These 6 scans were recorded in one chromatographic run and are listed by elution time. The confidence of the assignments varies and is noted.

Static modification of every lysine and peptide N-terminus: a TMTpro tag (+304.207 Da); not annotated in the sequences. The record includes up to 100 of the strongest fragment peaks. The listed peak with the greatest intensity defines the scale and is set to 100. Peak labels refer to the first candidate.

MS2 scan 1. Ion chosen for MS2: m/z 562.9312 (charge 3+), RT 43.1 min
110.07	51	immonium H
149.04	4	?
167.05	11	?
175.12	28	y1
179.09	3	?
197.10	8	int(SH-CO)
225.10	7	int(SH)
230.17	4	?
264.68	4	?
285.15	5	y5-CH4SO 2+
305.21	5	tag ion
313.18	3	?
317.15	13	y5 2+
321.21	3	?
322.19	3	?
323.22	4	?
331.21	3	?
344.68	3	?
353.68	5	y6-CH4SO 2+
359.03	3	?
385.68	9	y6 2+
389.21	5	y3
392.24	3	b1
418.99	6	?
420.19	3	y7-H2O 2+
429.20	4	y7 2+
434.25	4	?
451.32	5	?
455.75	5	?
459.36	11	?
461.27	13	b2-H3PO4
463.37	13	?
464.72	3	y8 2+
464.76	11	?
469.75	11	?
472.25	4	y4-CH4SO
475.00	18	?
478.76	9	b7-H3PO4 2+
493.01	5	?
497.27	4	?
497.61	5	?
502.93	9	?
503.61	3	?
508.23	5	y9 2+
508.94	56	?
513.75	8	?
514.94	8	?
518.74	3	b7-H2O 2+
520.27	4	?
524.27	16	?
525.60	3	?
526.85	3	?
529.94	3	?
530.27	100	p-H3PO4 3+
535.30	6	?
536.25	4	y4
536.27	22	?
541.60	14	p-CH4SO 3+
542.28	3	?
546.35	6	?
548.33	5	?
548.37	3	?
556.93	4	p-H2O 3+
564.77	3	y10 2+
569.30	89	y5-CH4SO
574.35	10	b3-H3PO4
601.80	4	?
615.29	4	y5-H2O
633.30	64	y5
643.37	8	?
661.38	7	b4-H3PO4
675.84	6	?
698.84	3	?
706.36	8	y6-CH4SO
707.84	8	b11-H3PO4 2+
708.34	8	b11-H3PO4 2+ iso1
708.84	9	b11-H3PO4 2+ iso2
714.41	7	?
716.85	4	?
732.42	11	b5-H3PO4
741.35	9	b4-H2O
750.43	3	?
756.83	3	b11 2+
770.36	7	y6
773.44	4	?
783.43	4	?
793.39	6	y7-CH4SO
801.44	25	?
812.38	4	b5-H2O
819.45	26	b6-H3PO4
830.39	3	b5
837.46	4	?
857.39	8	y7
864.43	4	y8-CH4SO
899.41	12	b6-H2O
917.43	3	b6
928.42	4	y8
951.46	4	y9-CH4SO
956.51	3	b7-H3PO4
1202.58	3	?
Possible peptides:
- SS[Phospho]LSASHPM[Oxidation]VDR (fairly high, 95%)
Precursor mass error: -3.0 ppm

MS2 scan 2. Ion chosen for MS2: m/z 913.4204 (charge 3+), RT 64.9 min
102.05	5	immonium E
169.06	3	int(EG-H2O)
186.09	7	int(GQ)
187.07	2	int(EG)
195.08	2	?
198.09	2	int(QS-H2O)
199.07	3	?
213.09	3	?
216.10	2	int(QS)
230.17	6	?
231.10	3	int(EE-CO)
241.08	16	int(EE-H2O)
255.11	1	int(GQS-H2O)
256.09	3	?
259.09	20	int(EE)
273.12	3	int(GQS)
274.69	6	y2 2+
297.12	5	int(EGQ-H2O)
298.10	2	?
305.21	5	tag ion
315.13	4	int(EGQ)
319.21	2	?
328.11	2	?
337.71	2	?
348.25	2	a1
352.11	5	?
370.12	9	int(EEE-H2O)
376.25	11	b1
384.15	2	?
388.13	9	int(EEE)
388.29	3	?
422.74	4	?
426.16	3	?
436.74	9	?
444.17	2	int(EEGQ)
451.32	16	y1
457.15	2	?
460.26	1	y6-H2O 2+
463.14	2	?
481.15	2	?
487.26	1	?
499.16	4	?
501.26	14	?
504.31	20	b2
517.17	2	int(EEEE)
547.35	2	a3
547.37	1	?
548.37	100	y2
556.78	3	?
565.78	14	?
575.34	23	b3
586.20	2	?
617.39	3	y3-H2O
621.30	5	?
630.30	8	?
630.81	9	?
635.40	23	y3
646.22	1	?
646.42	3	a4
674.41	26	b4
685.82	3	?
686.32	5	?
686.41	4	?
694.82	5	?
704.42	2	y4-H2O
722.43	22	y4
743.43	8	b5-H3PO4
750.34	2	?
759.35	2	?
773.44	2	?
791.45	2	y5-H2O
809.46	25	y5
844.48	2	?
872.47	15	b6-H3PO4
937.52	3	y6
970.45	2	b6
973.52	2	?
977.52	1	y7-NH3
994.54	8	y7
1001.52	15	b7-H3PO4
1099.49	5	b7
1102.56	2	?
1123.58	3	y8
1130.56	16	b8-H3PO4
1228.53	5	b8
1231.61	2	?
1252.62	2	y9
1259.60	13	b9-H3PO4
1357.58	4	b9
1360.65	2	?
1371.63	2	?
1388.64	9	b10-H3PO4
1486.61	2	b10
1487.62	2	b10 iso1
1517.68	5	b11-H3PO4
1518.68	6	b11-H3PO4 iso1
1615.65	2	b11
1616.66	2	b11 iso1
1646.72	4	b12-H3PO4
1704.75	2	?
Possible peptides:
- AQAVS[Phospho]EEEEEEEGQSSSPK (high, 99%)
Precursor mass error: -2.6 ppm

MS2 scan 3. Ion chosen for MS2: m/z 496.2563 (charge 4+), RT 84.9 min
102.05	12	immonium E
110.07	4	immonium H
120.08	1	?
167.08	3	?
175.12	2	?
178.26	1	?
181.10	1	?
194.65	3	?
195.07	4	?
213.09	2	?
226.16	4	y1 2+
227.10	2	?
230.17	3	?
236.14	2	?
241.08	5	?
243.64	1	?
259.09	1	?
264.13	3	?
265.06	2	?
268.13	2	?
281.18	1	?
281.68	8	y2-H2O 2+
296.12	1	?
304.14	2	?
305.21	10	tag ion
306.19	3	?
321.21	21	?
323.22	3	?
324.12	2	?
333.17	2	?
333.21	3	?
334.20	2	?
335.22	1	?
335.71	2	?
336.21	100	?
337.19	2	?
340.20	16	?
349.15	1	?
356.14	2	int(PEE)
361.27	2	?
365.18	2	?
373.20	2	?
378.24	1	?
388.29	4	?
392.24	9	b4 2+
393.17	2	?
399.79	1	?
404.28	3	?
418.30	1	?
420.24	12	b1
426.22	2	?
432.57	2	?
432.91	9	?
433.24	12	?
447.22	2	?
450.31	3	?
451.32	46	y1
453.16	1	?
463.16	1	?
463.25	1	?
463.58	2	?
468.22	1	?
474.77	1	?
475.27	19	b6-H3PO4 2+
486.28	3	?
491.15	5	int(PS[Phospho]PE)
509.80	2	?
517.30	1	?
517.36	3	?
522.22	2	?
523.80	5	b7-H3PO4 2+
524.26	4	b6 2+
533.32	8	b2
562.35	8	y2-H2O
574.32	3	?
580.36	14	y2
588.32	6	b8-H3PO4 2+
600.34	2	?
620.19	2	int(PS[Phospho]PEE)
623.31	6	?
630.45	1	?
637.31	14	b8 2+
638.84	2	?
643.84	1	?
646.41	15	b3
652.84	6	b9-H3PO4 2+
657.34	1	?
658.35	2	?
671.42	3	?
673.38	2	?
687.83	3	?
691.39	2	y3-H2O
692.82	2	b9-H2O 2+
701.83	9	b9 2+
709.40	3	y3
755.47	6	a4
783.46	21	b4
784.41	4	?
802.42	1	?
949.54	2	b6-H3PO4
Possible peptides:
- DLLHPS[Phospho]PEEEK (high, 98%)
Precursor mass error: -4.7 ppm

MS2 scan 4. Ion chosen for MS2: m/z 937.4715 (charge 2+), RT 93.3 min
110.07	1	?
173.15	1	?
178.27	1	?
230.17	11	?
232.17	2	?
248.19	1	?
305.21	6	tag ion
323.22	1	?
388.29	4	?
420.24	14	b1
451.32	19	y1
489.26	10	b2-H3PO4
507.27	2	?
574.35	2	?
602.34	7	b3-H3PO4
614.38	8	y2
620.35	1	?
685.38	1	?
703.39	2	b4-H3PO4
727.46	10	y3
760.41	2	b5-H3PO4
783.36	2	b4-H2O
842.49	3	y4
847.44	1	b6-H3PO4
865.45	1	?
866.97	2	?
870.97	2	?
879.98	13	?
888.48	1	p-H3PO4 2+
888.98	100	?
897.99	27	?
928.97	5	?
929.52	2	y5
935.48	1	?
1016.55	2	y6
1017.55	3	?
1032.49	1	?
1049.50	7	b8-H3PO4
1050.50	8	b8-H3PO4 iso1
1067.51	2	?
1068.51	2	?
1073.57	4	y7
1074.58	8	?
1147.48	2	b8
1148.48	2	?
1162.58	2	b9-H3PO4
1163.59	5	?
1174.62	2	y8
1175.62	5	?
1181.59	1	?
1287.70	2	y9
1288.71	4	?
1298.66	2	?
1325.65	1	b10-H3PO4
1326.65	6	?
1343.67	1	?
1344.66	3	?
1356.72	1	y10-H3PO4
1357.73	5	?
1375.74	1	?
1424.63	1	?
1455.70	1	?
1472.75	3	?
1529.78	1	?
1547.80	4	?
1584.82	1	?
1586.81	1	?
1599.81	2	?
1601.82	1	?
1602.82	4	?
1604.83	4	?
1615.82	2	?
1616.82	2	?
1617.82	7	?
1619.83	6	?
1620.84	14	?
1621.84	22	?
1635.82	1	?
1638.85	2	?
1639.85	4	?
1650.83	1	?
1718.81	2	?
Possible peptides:
- DS[Phospho]LTGSSDLYK (fairly high, 90%)
- DSLT[Phospho]GSSDLYK (very low, 5%)
The fragments leave the site open.
Precursor mass error: -4.4 ppm

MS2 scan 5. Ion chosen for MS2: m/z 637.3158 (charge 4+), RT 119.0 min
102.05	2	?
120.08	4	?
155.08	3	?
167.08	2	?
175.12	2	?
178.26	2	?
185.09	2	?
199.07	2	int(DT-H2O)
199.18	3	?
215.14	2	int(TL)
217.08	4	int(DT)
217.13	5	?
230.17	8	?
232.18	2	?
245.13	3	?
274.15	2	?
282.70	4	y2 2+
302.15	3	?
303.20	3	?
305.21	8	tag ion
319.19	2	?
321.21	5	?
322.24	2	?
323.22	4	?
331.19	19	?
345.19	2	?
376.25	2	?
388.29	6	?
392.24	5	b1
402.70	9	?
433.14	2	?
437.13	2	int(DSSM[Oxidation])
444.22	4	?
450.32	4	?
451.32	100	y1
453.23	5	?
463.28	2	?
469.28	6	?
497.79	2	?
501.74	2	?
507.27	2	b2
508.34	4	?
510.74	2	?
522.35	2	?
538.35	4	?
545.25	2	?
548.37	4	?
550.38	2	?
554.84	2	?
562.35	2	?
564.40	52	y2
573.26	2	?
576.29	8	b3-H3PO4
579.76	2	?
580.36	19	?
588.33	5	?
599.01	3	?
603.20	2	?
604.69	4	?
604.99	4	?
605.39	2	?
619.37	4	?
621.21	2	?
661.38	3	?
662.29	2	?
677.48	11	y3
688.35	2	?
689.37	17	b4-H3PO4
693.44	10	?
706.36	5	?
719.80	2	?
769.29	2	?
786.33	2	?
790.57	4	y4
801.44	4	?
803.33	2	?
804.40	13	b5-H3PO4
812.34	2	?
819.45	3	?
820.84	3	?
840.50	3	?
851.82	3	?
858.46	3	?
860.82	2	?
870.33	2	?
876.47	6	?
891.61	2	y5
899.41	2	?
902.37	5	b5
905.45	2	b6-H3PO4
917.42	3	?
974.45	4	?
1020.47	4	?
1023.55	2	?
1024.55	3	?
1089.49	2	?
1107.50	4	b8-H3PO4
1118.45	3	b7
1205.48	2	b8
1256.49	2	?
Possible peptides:
- SDS[Phospho]LDTDSSM[Oxidation]DTTLILK (fairly high, 90%)
Precursor mass error: -1.0 ppm

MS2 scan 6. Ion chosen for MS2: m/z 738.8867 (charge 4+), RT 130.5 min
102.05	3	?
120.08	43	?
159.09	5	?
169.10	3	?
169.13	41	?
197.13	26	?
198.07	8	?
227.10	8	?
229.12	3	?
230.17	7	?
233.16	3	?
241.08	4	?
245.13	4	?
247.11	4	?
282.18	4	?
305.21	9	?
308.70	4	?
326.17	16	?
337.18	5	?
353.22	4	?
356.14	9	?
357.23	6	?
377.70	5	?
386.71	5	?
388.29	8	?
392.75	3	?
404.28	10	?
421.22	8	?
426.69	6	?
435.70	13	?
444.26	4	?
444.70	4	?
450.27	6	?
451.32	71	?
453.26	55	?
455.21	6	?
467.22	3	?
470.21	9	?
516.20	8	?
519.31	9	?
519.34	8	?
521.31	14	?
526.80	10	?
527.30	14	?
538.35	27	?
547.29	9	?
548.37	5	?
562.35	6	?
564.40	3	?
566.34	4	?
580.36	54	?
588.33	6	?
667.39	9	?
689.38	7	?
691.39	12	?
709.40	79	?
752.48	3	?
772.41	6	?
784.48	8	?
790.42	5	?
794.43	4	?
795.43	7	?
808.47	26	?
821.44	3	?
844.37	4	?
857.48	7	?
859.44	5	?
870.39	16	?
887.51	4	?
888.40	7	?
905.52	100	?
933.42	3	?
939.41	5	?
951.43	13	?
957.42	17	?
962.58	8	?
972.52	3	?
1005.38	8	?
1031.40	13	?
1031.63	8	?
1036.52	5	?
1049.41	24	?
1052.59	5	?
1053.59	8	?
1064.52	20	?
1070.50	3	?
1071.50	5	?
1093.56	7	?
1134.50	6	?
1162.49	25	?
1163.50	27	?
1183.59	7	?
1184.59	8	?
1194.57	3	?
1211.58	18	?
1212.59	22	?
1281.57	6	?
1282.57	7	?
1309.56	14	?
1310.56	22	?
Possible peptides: no confident match

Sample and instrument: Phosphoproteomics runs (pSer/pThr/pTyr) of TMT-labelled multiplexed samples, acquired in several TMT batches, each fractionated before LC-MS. Digestion protease: trypsin. The method of fragmentation was HCD.